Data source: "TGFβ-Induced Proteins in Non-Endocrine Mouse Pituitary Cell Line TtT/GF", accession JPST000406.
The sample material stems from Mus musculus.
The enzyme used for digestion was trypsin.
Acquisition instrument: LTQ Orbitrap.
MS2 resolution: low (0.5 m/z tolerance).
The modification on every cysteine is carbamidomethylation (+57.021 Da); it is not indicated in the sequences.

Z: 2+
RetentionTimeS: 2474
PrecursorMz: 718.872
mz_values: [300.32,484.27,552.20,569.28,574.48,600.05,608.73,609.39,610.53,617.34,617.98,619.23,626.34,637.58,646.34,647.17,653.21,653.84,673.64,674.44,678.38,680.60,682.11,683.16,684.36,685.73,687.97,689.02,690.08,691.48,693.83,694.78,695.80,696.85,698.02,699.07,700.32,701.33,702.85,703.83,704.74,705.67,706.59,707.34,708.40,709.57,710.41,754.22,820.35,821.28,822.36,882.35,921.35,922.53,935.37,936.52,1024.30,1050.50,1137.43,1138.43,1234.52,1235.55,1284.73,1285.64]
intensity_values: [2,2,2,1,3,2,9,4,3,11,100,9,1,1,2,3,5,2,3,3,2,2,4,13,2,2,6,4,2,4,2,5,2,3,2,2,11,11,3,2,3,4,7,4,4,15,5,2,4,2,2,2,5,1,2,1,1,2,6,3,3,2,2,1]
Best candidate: MAPSETHGAAAIFK(+6.02) 0.99
Chemical formula: C57[13C]6H99N17O19S | Monoisotopic mass: 1435.7225 Da | Matched intensity: 53% | Backbone bonds with an ion: 6 of 13 | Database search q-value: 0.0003 | Source protein: Myoferlin (Myof, Q69ZN7) | Neutral mass: 1435.729 Da
Annotated peaks:
608.73 y12-18^2+
617.34 b6
617.98 y12^2+
653.21 y13^2+
683.16 y7
709.57 p-18^2+
754.22 b7
820.35 y8
821.28 y8 M+1
882.35 b9
921.35 y9
922.53 y9 M+1
935.37 b10-18
936.52 b10-18 M+1
1234.52 y12
1235.55 y12 M+1